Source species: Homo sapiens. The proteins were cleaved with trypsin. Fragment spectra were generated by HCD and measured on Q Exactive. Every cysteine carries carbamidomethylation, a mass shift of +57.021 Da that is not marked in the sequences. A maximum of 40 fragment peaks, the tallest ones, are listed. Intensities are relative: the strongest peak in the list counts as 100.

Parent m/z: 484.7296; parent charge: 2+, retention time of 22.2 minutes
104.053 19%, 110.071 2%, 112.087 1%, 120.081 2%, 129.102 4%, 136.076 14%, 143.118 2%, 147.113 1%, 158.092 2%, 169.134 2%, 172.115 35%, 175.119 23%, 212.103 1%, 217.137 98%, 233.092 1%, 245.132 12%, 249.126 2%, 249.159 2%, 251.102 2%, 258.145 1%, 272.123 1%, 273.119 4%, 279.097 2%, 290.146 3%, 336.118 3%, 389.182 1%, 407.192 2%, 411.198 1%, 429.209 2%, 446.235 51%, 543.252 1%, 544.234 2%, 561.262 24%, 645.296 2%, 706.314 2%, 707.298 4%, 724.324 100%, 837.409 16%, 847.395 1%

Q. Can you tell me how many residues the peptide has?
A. Peptide length = 8 residues.

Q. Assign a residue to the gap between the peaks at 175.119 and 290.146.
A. It works out to 115.027, which fits aspartate (D) (residue mass 115.027).

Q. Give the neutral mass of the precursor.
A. Using (m/z − 1.00728) × 2, the mass is 967.445 Da.

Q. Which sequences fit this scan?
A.
#1 MIYDGVDR	0.99

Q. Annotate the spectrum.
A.
imm. M: 104.053
imm. R-NH3: 112.087
imm. Y: 136.076
y1-NH3: 158.092
y1: 175.119
a2: 217.137
b2: 245.132
internal YD-CO: 251.102
internal DGV: 272.123
y2-NH3: 273.119
internal YD: 279.097
y2: 290.146
internal YDG: 336.118
y4-NH3: 429.209
y4: 446.235
y5-H2O: 543.252
y5-NH3: 544.234
y5: 561.262
y6-H2O: 706.314
y6-NH3: 707.298
y6: 724.324
y7: 837.409

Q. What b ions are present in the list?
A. b2.

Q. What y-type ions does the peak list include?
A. y1, y2, y4, y5, y6 and y7.

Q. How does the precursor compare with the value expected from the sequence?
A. Calculated m/z: 484.7289; error: +1.4 ppm.